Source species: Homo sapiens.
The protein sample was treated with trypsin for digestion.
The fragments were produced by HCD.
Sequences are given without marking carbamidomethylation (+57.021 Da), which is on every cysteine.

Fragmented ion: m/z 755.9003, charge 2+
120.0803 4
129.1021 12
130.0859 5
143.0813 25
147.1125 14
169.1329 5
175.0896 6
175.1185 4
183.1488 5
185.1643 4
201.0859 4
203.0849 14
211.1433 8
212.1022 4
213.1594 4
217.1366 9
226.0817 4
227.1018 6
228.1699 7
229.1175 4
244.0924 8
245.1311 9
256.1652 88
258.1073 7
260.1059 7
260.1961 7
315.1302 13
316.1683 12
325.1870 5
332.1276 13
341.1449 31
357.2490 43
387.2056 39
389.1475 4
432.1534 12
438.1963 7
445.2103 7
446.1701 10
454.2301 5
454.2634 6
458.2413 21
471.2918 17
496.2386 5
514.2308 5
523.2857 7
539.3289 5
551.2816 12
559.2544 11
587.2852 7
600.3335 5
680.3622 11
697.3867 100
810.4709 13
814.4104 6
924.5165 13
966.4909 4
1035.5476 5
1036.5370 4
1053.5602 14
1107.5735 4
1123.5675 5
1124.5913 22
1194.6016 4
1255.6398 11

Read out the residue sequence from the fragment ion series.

In neutral form, the 2+ precursor at m/z 755.9003 has a mass of 1509.786 Da.

The y series is read from the C-terminus and starts from water plus a proton (19.018):
y1 147.1125: +128.0947 = K
y2 260.1961: +113.0836 = L/I
y3 357.2490: +97.0529 = P
y4 471.2918: +114.0428 = N
y5 600.3335: +129.0417 = E
y6 697.3867: +97.0532 = P
y7 810.4709: +113.0842 = L/I
y8 924.5165: +114.0456 = N
y9 1053.5602: +129.0437 = E
y10 1124.5913: +71.0311 = A
y11 1255.6398: +131.0485 = M
Final y -> MH+: 255.15 = a gap, perhaps R + V

The b series goes from the N-terminus, and its starting value is a proton (1.007):
b? 143.0813: +142.0740 = a gap consistent with A + A
b? 256.1652: +113.0839 = L/I
b? 387.2056: +131.0404 = M
b? 458.2413: +71.0357 = A
b? 587.2852: +129.0439 = E
b? 814.4104: +227.1252 = a gap, perhaps A + R, or L/I + N, or Q + V

What the steps support is <142.0740>LMAENLPENPLK; they leave the rest open. Read L as L or I.

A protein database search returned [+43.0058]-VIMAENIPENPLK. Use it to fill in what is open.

[+43.0058]-V accounts for the 142.0740 gap (calc. 142.074).
Its calculated mass is 1509.786 Da, and the precursor gives 1509.786.

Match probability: 0.99
Annotation: 129.1021: y1-H2O+ | 130.0859: y1-NH3+ | 143.0813: b1+ | 147.1125: y1+ | 175.0896: MA-CO internal | 183.1488: IP-CO internal | 201.0859: AE internal | 203.0849: MA internal | 211.1433: IP internal | 212.1022: NP internal | 217.1366: IM-CO internal | 226.0817: EN-H2O internal | 227.1018: PE internal | 228.1699: a2+ | 244.0924: EN internal | 245.1311: IM internal | 256.1652: b2+ | 260.1961: y2+ | 315.1302: AEN internal | 316.1683: IMA internal | 325.1870: NIP internal | 332.1276: MAE internal | 341.1449: PEN internal | 357.2490: y3+ | 387.2056: b3+ | 438.1963: PENP internal | 445.2103: IMAE internal | 446.1701: MAEN internal | 454.2301: ENIP internal | 454.2634: y4-NH3+ | 458.2413: b4+ | 471.2918: y4+ | 551.2816: PENPL internal | 587.2852: b5+ | 600.3335: y5+ | 680.3622: y6-NH3+ | 697.3867: y6+ | 810.4709: y7+ | 814.4104: b7+ | 924.5165: y8+ | 1035.5476: y9-H2O+ | 1036.5370: y9-NH3+ | 1053.5602: y9+ | 1107.5735: y10-NH3+ | 1124.5913: y10+ | 1255.6398: y11+